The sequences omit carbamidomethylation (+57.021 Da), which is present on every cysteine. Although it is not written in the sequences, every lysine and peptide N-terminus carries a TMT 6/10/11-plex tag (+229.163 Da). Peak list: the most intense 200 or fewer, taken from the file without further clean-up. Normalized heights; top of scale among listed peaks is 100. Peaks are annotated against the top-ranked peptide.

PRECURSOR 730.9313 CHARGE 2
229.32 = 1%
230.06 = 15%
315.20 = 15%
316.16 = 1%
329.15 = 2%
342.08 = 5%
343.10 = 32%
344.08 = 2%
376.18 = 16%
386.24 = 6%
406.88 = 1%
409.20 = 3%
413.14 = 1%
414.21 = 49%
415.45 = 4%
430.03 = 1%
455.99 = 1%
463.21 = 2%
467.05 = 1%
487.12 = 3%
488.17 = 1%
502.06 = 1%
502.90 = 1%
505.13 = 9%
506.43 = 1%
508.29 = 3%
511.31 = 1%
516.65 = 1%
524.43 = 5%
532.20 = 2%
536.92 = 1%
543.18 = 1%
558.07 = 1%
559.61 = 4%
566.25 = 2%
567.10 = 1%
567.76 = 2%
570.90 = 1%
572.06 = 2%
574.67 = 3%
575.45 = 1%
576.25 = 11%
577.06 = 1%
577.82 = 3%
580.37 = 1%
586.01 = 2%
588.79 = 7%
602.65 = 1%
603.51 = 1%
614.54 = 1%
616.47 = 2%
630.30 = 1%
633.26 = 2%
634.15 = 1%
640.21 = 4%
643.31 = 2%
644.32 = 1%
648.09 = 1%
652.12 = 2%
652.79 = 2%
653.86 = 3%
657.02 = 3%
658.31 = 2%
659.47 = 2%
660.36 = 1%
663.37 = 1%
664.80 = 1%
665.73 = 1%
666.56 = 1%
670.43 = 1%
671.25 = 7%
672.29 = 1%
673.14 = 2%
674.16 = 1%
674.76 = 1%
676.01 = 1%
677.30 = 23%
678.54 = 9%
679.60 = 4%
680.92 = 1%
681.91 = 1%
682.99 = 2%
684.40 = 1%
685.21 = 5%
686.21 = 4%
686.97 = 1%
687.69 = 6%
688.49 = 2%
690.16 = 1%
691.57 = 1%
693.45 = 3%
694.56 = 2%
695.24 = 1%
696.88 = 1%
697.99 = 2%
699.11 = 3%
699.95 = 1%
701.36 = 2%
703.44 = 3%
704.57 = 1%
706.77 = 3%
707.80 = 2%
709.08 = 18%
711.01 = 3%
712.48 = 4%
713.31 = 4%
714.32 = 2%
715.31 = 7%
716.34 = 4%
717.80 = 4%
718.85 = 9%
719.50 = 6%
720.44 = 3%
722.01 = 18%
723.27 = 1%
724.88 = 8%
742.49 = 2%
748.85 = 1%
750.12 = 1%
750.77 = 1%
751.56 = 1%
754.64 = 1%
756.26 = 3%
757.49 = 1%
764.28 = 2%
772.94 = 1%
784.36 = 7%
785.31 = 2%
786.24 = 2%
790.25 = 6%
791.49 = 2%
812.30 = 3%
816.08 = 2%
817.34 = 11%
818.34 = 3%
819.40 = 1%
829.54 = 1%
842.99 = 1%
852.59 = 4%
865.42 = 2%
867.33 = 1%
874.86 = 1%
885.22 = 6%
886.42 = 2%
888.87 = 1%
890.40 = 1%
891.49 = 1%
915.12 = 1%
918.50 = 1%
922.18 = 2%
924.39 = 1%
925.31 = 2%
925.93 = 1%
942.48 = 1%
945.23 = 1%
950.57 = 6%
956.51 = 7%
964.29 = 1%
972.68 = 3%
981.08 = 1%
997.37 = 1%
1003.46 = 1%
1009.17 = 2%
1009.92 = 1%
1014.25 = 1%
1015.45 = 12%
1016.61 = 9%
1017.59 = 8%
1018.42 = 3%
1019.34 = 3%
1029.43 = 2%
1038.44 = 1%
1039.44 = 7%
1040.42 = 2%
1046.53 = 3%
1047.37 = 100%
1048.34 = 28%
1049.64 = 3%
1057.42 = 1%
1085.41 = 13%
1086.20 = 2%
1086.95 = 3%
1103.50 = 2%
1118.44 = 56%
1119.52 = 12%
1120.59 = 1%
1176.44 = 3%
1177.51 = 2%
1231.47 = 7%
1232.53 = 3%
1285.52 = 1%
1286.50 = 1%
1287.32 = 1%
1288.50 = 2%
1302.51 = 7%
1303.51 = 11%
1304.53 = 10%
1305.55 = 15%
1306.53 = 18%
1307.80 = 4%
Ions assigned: {"376.18": "y1 +K", "505.13": "y2 +E", "576.25": "y3 +A", "677.30": "y4 +T", "790.25": "y5 +I", "1047.37": "y7 +PC", "1118.44": "y8 +A", "343.10": "b1 +I", "414.21": "b2 +A", "671.25": "b4 +PC", "784.36": "b5 +I", "956.51": "b7 +TA", "1085.41": "b8 +E", "315.20": "a1", "386.24": "a2", "722.01": "precursor-H2O++", "577.06": "y3 isotope", "672.29": "b4 isotope", "785.31": "b5 isotope", "1048.34": "y7 isotope", "1119.52": "y8 isotope"}
Sequence: IAPCITAEK
Probability: 99%
Lower-ranked matches: none close
Molecular formula: C59[13C]8H115N13[15N]2O18S | Calculated monoisotopic mass: 1459.8474 Da | Share of listed intensity explained: 45% | Cleavages seen: 7 of 8 | Source protein: Ribosomal RNA-processing protein 12 (RRP12, Q12754) | Position in protein: 114-122 | Species: Saccharomyces cerevisiae

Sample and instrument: The sample originates from Saccharomyces cerevisiae. Recorded for this sample: run type: fraction series; method: TMT 2-plex, multinotch SPS-MS3, Orbitrap Fusion; fraction: fraction 1. Expect fragment mass errors of up to 0.5 m/z.